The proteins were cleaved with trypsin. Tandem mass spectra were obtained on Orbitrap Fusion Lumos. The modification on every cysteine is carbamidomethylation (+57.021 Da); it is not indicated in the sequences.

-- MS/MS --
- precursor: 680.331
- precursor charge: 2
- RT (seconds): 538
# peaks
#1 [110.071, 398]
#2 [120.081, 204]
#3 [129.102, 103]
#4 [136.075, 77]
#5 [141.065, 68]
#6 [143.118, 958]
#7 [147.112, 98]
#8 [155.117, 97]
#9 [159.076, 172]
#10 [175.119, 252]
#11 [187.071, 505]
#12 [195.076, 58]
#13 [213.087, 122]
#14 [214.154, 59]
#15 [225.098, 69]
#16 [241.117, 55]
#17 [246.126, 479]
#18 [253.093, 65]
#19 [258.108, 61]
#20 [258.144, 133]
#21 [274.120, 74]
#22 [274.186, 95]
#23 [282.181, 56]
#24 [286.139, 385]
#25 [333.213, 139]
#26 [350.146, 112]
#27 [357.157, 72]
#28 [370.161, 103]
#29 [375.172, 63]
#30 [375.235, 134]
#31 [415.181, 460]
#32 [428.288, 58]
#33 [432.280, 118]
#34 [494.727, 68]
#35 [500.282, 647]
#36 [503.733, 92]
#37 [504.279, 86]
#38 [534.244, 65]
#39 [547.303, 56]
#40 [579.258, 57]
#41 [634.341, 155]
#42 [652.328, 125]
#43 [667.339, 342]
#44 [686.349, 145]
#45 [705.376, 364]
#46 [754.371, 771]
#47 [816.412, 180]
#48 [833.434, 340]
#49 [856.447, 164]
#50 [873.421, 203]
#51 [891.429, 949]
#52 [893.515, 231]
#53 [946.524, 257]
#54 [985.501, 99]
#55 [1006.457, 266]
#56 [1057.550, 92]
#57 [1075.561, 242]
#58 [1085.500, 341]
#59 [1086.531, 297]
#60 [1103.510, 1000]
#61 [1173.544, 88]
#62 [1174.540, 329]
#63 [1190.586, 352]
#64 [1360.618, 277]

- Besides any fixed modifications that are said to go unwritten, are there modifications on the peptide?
  Nope.

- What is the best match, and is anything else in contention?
  CITEGLADPEVR 99%

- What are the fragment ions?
  500.28 (y4) | 246.13 (a2) | 1086.53 (y10) | 175.12 (y1) | 856.45 (y8) | 686.35 (y6) | 985.50 (y9) | 274.19 (y2) | 274.12 (b2) | 357.16 (b3-18) | 375.17 (b3)

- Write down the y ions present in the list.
  y1, y2, y4, y6, y8, y9 and y10.